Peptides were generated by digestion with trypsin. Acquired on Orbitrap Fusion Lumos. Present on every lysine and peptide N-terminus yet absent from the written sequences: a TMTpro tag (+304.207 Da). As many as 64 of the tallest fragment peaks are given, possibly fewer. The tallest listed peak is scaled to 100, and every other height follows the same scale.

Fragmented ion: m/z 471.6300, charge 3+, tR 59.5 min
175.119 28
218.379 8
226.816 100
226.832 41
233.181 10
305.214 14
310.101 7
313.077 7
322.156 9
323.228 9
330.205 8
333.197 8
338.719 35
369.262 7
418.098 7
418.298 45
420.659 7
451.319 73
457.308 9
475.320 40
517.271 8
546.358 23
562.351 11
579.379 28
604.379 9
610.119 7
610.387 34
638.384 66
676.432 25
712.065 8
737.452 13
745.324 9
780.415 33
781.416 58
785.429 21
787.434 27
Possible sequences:
1. IGYVPQK	98%
Mods: only the fixed ones; Molecular formula: C54[13C]14H111N11[15N]4O16; Observed mass: 1411.868 Da
Interpreted peaks: y(1) = 451.319, y(2) = 579.379, y(3) = 676.432, y(3) 2+ = 338.719, b(1) = 418.298, b(2) = 475.320, b(3) = 638.384, b(4) = 737.452, y(2)-NH3 = 562.351, y(3)-NH3 2+ = 330.205, b(2)-H2O = 457.308, a(3) = 610.387, whole tag = 305.214